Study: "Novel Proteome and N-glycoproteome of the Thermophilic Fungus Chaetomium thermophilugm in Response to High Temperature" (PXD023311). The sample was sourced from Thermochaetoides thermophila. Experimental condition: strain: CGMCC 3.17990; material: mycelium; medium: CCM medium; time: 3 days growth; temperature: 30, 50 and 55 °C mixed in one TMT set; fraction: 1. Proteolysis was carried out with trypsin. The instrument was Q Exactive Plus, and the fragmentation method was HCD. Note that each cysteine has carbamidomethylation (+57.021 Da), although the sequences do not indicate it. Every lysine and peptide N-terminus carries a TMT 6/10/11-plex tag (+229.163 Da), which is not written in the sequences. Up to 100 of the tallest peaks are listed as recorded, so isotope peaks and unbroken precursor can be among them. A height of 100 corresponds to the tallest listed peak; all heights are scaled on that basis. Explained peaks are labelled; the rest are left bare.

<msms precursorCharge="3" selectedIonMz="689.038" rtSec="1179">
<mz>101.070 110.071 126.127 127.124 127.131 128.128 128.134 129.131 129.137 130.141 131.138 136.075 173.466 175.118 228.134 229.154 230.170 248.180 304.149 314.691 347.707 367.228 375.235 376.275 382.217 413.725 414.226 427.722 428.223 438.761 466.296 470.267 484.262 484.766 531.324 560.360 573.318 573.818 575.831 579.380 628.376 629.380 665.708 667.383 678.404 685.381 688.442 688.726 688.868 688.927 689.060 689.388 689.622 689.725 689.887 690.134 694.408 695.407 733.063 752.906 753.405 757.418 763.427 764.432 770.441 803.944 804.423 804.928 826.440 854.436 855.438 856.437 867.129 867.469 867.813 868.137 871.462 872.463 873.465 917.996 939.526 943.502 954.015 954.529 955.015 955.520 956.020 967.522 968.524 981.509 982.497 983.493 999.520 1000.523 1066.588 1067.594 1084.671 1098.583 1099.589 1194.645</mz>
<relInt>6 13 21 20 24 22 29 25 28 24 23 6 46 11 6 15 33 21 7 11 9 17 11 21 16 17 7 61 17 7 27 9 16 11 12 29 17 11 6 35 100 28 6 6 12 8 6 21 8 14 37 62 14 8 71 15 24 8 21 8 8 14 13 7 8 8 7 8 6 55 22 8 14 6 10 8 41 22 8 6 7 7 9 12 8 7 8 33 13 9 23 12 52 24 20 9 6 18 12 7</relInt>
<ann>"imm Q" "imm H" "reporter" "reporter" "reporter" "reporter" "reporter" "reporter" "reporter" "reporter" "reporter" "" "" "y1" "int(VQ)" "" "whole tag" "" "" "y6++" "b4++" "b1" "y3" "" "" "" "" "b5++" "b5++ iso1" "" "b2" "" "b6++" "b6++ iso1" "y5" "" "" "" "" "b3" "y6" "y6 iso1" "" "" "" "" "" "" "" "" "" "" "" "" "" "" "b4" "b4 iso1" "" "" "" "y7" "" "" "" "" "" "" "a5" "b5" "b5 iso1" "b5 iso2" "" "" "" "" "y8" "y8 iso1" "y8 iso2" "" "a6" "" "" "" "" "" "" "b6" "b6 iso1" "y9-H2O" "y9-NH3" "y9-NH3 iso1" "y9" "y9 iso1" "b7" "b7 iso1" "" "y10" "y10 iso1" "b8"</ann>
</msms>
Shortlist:
#1 HVLN[+0.9840]CLVQNEPGVLSR, confident, 99%
PTMs: deamidation on N4 | Elemental formula: C86[13C]4H150N25[15N]O27S | Intensity explained: 60% | Cleavages seen: 13 of 15 | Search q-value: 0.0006 | Residues whose order the peaks leave open: G12-V13, L14-S15